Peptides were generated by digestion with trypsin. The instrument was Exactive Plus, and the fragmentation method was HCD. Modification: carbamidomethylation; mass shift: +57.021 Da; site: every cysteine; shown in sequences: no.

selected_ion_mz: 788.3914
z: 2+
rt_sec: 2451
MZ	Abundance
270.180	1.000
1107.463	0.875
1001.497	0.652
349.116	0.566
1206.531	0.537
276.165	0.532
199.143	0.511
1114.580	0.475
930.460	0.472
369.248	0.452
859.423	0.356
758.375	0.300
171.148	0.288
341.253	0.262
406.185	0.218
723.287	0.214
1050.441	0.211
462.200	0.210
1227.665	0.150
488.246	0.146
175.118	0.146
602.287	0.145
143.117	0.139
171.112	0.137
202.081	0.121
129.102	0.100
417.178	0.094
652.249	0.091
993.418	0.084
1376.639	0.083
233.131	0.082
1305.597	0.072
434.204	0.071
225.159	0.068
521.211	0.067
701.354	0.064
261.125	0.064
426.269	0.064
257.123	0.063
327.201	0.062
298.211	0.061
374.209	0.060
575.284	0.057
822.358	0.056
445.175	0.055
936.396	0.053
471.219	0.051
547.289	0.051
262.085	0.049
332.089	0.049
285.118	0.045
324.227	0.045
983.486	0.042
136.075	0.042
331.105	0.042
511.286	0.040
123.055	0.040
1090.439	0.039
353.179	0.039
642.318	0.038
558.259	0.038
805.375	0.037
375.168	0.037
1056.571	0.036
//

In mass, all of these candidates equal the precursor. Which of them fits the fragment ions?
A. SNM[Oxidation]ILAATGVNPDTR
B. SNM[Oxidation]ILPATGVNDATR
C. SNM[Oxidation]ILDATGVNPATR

Option A, SNM[Oxidation]ILAATGVNPDTR.

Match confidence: very high, 99%
Fragment ions: y10 (1001.497), b3 (349.116), y2 (276.165), y11 (1114.580), y9 (930.460), internal ILAA (369.248), y8 (859.423), y7 (758.375), b4 (462.200), y12 (1227.665), y4 (488.246), y1 (175.118), y5 (602.287), b2 (202.081), internal M[Oxidation]I-CO (233.131), a4 (434.204), y6 (701.354), internal M[Oxidation]I (261.125), internal ILA (298.211), internal M[Oxidation]IL (374.209), b5 (575.284), b4-NH3 (445.175), y4-NH3 (471.219), a5 (547.289), internal NM[Oxidation] (262.085), b3-NH3 (332.089), b3-CH4SO (285.118), y10-H2O (983.486), b3-H2O (331.105), b5-CH4SO (511.286), b5-NH3 (558.259), internal NM[Oxidation]I (375.168)